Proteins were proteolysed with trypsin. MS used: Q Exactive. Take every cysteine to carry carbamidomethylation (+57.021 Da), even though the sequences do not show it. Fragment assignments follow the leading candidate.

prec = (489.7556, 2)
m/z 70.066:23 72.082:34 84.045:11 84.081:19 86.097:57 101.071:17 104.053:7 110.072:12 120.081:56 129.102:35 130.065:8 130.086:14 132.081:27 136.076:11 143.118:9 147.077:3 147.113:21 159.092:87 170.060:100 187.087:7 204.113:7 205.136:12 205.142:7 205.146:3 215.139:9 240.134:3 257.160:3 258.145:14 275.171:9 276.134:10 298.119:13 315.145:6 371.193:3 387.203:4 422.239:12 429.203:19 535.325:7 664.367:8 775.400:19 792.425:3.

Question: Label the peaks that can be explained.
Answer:
ion	m/z
y1	147.11
y2	275.17
y3	422.24
y4	535.33
y5	664.37
y6	792.43
b2	315.15
y1-H2O	129.10
y1-NH3	130.09
y2-H2O	257.16
y2-NH3	258.15
y6-NH3	775.40
b2-NH3	298.12
int(FQ)	276.13
int(QEI)	371.19
imm E-H2O	84.05
imm K-NH3	84.08
imm L/I	86.10
imm Q	101.07
imm F	120.08
imm W	159.09

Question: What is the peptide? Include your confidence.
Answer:
1. WQEIFQK (99%)